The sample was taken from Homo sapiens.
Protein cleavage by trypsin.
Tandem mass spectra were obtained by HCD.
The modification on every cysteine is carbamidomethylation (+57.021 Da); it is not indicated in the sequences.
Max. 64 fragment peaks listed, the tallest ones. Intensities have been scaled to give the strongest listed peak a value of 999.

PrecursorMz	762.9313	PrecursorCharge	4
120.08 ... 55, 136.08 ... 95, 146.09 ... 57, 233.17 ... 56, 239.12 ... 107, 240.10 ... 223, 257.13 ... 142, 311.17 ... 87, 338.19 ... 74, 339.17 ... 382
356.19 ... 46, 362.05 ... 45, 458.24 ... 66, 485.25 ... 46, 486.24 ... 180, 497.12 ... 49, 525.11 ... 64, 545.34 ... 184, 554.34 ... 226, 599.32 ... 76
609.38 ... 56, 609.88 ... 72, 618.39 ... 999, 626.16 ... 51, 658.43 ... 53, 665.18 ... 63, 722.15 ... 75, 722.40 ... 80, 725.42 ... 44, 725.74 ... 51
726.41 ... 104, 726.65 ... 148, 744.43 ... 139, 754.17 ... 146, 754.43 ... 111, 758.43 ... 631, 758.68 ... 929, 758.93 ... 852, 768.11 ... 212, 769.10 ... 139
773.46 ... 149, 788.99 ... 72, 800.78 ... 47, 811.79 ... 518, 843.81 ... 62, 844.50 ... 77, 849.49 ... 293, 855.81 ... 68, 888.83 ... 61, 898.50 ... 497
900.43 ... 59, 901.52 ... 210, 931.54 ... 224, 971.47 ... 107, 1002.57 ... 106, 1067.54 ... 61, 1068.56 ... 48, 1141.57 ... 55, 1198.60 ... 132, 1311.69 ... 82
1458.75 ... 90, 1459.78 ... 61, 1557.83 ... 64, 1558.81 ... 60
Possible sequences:
1. QQVFIMAATNRPDIIDPAILRPGRLDK, 90%
Modifications: none | Intensity explained: 66% | Backbone bonds with an ion: 8 of 26 | Protein match: Nuclear valosin-containing protein-like (NVL, O15381) | Protein positions: 716-742 | Taxon: Homo sapiens | Observed mass: 3047.696 Da | Stretches of unproven order: A8-D13, I14-D16, P17-K27
Peaks accounted for:
120.08 ... 55 = Imm-F, 136.08 ... 95 = ?, 146.09 ... 57 = ?, 233.17 ... 56 = ?, 239.12 ... 107 = b2-H2O+, 240.10 ... 223 = b2-NH3+, 257.13 ... 142 = b2+, 311.17 ... 87 = ?, 338.19 ... 74 = b3-H2O+, 339.17 ... 382 = b3-NH3+
356.19 ... 46 = b3+, 362.05 ... 45 = ?, 458.24 ... 66 = ?, 485.25 ... 46 = b4-H2O+, 486.24 ... 180 = b4-NH3+, 497.12 ... 49 = ?, 525.11 ... 64 = ?, 545.34 ... 184 = ?, 554.34 ... 226 = ?, 599.32 ... 76 = b5-NH3+
609.38 ... 56 = y11-H2O++, 609.88 ... 72 = y11-H2O++ iso1, 618.39 ... 999 = y11++, 626.16 ... 51 = ?, 658.43 ... 53 = ?, 665.18 ... 63 = ?, 722.15 ... 75 = ?, 722.40 ... 80 = ?, 725.42 ... 44 = ?, 725.74 ... 51 = ?
726.41 ... 104 = ?, 726.65 ... 148 = ?, 744.43 ... 139 = y20+++, 754.17 ... 146 = ?, 754.43 ... 111 = ?, 758.43 ... 631 = parent-H2O++++, 758.68 ... 929 = parent-NH3++++, 758.93 ... 852 = parent-NH3++++ iso1, 768.11 ... 212 = y21+++, 769.10 ... 139 = ?
773.46 ... 149 = ?, 788.99 ... 72 = y14++, 800.78 ... 47 = ?, 811.79 ... 518 = y22+++, 843.81 ... 62 = ?, 844.50 ... 77 = ?, 849.49 ... 293 = y23+++, 855.81 ... 68 = ?, 888.83 ... 61 = ?, 898.50 ... 497 = y24+++
900.43 ... 59 = ?, 901.52 ... 210 = ?, 931.54 ... 224 = y25+++, 971.47 ... 107 = ?, 1002.57 ... 106 = ?, 1067.54 ... 61 = ?, 1068.56 ... 48 = ?, 1141.57 ... 55 = ?, 1198.60 ... 132 = ?, 1311.69 ... 82 = ?
1458.75 ... 90 = ?, 1459.78 ... 61 = ?, 1557.83 ... 64 = ?, 1558.81 ... 60 = ?